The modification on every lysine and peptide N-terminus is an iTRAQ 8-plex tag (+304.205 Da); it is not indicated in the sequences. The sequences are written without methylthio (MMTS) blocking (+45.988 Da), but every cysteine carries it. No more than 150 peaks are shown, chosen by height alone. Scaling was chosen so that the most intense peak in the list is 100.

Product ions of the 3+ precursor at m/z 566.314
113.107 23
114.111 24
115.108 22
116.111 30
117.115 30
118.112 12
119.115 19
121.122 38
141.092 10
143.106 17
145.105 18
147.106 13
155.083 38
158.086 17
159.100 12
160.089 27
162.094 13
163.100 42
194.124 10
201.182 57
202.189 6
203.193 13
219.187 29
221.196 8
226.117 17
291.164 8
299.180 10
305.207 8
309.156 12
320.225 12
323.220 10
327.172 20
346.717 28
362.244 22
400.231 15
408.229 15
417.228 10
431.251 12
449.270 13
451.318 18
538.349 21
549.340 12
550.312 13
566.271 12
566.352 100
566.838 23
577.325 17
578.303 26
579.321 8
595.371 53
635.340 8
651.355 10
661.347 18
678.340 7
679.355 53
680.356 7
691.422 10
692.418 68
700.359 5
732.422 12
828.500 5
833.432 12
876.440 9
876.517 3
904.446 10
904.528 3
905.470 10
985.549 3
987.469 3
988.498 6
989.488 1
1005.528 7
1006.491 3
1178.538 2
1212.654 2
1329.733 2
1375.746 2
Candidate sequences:
1. GSETPGATPGSK 99%
Molecular formula: C58[13C]14H121N19[15N]2O25 | Backbone bonds with an ion: 8 of 11 | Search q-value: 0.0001 | Protein: Splicing factor 3B subunit 1 (SF3B1, O75533) | Species: Homo sapiens | Precursor neutral mass: 1695.920 Da
Ion assignments: tag reporter 113.107 | tag reporter 114.111 | tag reporter 115.108 | tag reporter 116.111 | tag reporter 117.115 | tag reporter 118.112 | tag reporter 119.115 | tag reporter 121.122 | int PGA 226.117 | y4++ 346.717 | b2-H2O 431.251 | b2 449.270 | y1 451.318 | y2 538.349 | a3 550.312 | b3 578.303 | y3 595.371 | b4-H2O 661.347 | b4 679.355 | b4 13C 680.356 | y4 692.418 | b6 833.432 | b8 1005.528

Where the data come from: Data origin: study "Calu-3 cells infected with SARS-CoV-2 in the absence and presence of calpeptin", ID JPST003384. Taxon: Homo sapiens. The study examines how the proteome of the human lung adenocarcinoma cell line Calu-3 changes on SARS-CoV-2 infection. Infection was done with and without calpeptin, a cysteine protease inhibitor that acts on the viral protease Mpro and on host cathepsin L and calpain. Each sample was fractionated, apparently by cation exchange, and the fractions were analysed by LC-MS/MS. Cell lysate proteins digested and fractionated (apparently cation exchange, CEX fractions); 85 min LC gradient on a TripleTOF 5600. The sample: strain: Calu-3; material: cells. The peptides come from proteins digested with trypsin. Spectrometer: TripleTOF 5600.